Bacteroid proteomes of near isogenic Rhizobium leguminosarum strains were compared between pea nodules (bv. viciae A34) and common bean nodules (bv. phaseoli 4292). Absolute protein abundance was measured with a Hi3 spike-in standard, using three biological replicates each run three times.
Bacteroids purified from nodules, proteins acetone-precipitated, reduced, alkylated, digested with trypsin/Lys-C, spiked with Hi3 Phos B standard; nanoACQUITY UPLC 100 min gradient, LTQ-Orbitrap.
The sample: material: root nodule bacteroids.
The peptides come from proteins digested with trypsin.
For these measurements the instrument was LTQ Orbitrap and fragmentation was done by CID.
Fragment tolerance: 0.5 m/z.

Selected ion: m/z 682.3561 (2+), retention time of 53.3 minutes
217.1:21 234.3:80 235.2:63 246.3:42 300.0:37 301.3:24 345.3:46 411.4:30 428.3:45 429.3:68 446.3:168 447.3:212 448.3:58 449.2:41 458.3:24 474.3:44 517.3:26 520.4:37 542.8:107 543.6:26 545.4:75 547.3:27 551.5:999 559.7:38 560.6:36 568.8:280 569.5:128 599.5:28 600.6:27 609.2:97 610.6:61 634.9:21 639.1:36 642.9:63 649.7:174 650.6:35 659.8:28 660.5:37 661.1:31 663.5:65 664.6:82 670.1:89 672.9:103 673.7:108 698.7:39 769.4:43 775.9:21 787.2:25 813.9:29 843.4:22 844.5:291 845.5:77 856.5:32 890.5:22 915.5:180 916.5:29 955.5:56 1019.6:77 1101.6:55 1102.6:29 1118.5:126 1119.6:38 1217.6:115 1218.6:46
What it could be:
1. FDWAGNKAEVVK | 99%
Modifications: none
Molecular formula: C63H94N16O18
Precursor error: +3.3 ppm
Intensity explained: 46%
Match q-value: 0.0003
Neutral mass: 1362.698 Da
Peak identities:
217.1 21 n/a
234.3 80 n/a
235.2 63 n/a
246.3 42 y2
300.0 37 n/a
301.3 24 n/a
345.3 46 y3
411.4 30 n/a
428.3 45 n/a
429.3 68 n/a
446.3 168 n/a
447.3 212 n/a
448.3 58 n/a
449.2 41 n/a
458.3 24 y9^2
474.3 44 y4
517.3 26 n/a
520.4 37 b4
542.8 107 n/a
543.6 26 n/a
545.4 75 y5
547.3 27 n/a
551.5 999 y10^2
559.7 38 n/a
560.6 36 n/a
568.8 280 n/a
569.5 128 n/a
599.5 28 n/a
600.6 27 n/a
609.2 97 y11^2 or b11^2
610.6 61 n/a
634.9 21 n/a
639.1 36 n/a
642.9 63 n/a
649.7 174 n/a
650.6 35 n/a
659.8 28 n/a
660.5 37 n/a
661.1 31 n/a
663.5 65 n/a
664.6 82 n/a
670.1 89 n/a
672.9 103 n/a
673.7 108 n/a
698.7 39 n/a
769.4 43 y7-H2O
775.9 21 n/a
787.2 25 n/a
813.9 29 n/a
843.4 22 n/a
844.5 291 y8
845.5 77 y8 13C
856.5 32 n/a
890.5 22 b8
915.5 180 y9
916.5 29 y9 13C
955.5 56 n/a
1019.6 77 b9
1101.6 55 n/a
1102.6 29 n/a
1118.5 126 b10
1119.6 38 b10 13C
1217.6 115 b11
1218.6 46 b11 13C